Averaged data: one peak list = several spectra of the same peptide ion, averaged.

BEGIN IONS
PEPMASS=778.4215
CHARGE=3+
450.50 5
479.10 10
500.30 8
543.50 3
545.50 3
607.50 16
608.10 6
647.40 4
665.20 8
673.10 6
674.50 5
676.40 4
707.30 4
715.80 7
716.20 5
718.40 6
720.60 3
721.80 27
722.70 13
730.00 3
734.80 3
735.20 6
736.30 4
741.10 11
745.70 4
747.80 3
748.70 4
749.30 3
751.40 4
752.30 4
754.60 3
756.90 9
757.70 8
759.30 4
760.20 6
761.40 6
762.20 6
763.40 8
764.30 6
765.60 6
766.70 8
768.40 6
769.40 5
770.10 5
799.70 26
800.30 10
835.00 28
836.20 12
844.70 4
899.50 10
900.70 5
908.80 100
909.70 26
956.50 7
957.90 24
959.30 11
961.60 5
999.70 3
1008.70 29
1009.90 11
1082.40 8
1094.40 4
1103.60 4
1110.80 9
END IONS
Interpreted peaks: y5 674.50, y8 +PGA 899.50, y9 +G 956.50, y11 2+ +KE 607.50, y15 2+ 799.70, y16 2+ +A 835.00, y17 2+ +F 908.80, y18 2+ +V 957.90, y19 2+ +T 1008.70, y20 2+ +F 1082.40, y21 2+ +G 1110.80, y21 3+ 741.10, b15 2+ 766.70, b19 2+ 959.30, b5-H2O 500.30, b6-H2O 647.40, y13 2+ or y20 3+ 721.80
Call: LGFTVFAGVLDKEGPGAEELRK
Match confidence: very strong
Other candidates: none found
Modifications: none; Molecular formula: C106H169N27O32; Matched intensity: 54%; From protein: Estradiol 17-beta-dehydrogenase 2 (Hsd17b2, Q62730)

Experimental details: Sample source (organism): Rattus norvegicus. Dissociation method: CID. The fragment scans are low resolution (about ±0.5 m/z).